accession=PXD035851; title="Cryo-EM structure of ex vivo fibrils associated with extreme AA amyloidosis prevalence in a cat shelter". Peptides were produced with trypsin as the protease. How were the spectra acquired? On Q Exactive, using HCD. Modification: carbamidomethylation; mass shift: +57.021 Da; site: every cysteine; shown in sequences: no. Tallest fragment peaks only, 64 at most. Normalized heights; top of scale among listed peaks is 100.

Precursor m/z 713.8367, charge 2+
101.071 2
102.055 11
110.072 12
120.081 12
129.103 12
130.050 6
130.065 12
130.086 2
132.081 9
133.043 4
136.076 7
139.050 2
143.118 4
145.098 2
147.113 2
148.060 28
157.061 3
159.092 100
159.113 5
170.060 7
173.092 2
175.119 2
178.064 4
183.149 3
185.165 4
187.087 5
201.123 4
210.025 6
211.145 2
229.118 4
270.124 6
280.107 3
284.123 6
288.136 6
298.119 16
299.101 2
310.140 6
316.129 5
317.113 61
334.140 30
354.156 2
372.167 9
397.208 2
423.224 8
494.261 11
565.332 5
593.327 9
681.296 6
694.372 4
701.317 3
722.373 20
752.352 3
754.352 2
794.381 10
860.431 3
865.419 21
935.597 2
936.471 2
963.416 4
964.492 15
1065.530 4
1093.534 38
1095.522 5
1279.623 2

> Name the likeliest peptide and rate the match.
1. SFHPPDIAVEWE [0.99]

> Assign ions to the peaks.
{"102.055": "imm E", "110.072": "imm H", "120.081": "imm F", "130.050": "y1-H2O", "148.060": "y1", "159.092": "imm W", "201.123": "int DI-CO", "229.118": "int DI", "310.140": "int PPD", "316.129": "y2-H2O", "334.140": "y2", "354.156": "b3-H2O", "372.167": "b3", "397.208": "int PDIA", "423.224": "int PPDI", "494.261": "int PPDIA", "593.327": "int PPDIAV", "681.296": "b6", "794.381": "b7", "865.419": "b8", "964.492": "b9", "1065.530": "a10", "1093.534": "b10", "1279.623": "b11"}

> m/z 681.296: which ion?
Peak m/z 681.296 -> b6: the first 6 residues (SFHPPD), charge 1+.

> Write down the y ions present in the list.
y1 and y2.

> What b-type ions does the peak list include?
b3, b6, b7, b8, b9, b10 and b11.

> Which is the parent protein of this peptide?
IgG constant region (A0A291NHF4), residues 287 to 298; it is shared, with other genes numbering 12.